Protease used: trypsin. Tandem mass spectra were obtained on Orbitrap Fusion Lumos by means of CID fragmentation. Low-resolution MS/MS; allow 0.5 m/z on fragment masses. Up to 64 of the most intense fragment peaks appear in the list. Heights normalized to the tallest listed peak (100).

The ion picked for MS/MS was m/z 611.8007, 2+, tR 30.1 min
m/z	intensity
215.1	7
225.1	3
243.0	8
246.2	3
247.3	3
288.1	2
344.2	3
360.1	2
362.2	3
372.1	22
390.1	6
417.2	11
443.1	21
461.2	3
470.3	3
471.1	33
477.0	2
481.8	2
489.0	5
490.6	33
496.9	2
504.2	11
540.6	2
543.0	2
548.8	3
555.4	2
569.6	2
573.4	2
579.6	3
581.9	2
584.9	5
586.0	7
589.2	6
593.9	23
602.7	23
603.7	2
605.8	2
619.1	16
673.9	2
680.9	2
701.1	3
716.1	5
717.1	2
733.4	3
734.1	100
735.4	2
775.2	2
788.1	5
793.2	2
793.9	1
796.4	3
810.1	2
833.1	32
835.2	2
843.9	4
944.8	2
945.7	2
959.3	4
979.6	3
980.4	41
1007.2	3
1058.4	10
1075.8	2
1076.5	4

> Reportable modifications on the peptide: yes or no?
No, there is none to report.

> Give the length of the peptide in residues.
The peptide is 11 residues long.

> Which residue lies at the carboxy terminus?
Lysine (K).

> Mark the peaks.
246.2 is y2, 360.1 is y3, 417.2 is y4, 504.2 is y5, 619.1 is y6, 734.1 is y7, 833.1 is y8, 980.4 is y9, 490.6 is y9(2+), 243.0 is b2, 390.1 is b3, 716.1 is y7-H2O, 225.1 is b2-H2O, 372.1 is b3-H2O, 471.1 is b4-H2O, 701.1 is b6-H2O, 959.3 is b9-H2O, 1058.4 is b10-H2O, 215.1 is a2, 362.2 is a3, 461.2 is a4, 602.7 is prec-H2O(2+), 717.1 is y7-H2O iso1

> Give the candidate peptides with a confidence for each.
EIFVDDSGNVK [very high]

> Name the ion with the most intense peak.
That peak, m/z 734.1, is y7: the last 7 residues (DDSGNVK), charge 1+.